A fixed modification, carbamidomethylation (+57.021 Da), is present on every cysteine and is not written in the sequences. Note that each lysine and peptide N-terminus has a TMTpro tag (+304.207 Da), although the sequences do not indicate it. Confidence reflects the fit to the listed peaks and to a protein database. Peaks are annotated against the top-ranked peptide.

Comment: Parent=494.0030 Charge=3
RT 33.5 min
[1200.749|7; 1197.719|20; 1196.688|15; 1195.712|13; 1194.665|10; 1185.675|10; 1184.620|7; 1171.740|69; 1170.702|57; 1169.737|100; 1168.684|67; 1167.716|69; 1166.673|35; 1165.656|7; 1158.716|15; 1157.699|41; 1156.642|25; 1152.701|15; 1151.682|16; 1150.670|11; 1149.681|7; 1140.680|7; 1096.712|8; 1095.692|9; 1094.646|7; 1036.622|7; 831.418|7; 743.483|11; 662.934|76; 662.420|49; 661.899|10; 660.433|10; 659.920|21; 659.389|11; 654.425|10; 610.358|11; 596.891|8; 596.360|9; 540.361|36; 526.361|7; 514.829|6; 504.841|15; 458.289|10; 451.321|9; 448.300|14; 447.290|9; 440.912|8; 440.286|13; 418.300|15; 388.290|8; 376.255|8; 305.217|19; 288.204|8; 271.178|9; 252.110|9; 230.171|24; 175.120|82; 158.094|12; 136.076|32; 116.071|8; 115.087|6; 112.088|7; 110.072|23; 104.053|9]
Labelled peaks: {"112.088": "immonium R-NH3", "158.094": "y1-NH3", "175.120": "y1", "271.178": "y2-NH3", "288.204": "y2", "305.217": "whole tag", "448.300": "b3++", "504.841": "b4++", "540.361": "b5++", "743.483": "y7"}
Suggested sequence: KASLALIR
Confidence: 99%
Mods: only the fixed ones; Formula: C55[13C]14H124N14[15N]4O16; Cleavages seen: 6 of 7; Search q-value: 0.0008; From protein: E3 ubiquitin-protein ligase HECTD1 (Hectd1, Q69ZR2); Observed mass: 1478.987 Da; Stretches of unproven order: A2-S3

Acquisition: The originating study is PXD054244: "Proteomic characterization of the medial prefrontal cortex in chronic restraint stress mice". This one is from Mus musculus. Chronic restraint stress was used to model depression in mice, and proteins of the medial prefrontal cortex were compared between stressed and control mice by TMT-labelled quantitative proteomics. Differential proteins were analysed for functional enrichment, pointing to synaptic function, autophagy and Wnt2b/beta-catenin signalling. The enzyme used for digestion was trypsin. MS/MS acquired on Orbitrap Fusion Lumos.